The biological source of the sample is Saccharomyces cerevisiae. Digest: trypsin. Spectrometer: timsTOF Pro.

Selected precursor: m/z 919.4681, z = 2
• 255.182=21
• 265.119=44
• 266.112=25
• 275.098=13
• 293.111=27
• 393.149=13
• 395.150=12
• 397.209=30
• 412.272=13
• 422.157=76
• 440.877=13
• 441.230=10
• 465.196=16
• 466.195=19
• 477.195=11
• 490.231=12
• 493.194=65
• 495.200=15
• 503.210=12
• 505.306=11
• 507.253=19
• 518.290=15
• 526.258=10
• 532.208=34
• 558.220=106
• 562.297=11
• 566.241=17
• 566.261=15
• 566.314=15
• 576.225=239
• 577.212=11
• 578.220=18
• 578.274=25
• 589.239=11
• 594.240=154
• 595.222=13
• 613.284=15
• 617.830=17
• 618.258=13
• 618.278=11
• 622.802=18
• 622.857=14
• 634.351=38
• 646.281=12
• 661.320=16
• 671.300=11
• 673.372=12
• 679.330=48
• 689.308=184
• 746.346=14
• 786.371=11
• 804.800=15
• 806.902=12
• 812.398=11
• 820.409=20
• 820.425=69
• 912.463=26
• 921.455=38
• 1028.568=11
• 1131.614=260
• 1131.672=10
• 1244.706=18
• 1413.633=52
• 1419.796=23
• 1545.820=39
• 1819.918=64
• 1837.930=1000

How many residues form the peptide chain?
It has 15 residues.

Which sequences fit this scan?
EYEATIPTLWETTRK
Confidence in the match: very high, 99%

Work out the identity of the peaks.
mz,ion
265.12,a2
275.10,b2-H2O
293.11,b2
422.16,b3
465.20,a4
493.19,b4
505.31,y4
566.24,a5
566.31,y9++
576.23,b5-H2O
594.24,b5
622.86,y10++
634.35,y5
673.37,y11++
689.31,b6-H2O
786.37,b7-H2O
820.43,y6
1131.61,y9
1244.71,y10
1545.82,y13
1837.93,precursor